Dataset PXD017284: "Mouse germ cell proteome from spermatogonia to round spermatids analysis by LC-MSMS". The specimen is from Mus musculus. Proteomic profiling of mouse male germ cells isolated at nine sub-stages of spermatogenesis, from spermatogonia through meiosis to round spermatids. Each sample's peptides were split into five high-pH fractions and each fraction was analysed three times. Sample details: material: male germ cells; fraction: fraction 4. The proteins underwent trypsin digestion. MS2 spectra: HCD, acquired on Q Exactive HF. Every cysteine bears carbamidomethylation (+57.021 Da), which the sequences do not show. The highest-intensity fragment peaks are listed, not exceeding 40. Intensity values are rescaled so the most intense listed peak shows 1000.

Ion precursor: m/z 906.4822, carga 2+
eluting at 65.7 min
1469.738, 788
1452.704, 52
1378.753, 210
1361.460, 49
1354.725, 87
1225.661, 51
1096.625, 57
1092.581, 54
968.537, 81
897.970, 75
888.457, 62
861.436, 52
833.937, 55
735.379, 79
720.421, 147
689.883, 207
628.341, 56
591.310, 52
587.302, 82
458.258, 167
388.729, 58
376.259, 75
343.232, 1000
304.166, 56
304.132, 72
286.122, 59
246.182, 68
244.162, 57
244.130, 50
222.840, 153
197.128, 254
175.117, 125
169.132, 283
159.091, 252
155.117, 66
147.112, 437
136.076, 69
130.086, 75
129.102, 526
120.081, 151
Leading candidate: RGFVFITFKEEDPVK
Estimated probability: 0.99
Also possible: none close
Mods: none; Molecular formula: C86H130N20O23; Calculated monoisotopic mass: 1810.9618 Da; Bond coverage: 8 of 14; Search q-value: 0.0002; From protein: Heterogeneous nuclear ribonucleoprotein A/B (Hnrnpab, Q99020); Protein positions: 200-214; Measured neutral mass: 1810.950 Da; Stretches of unproven order: R1-I6, T7-F8
Fragment ions: 147.112: y(1), 246.182: y(2), 343.232: y(3), 458.258: y(4), 587.302: y(5), 720.421: b(6), 968.537: b(8), 1096.625: b(9), 1225.661: b(10), 1354.725: b(11), 1469.738: b(12), 735.379: b(12) 2+, 129.102: y(1)-H2O, 130.086: y(1)-NH3, 1452.704: b(12)-NH3, 897.970: parent-NH3 2+, 169.132: internal-PV-CO, 197.128: internal-PV, 304.166: internal-GFV, 120.081: imm. F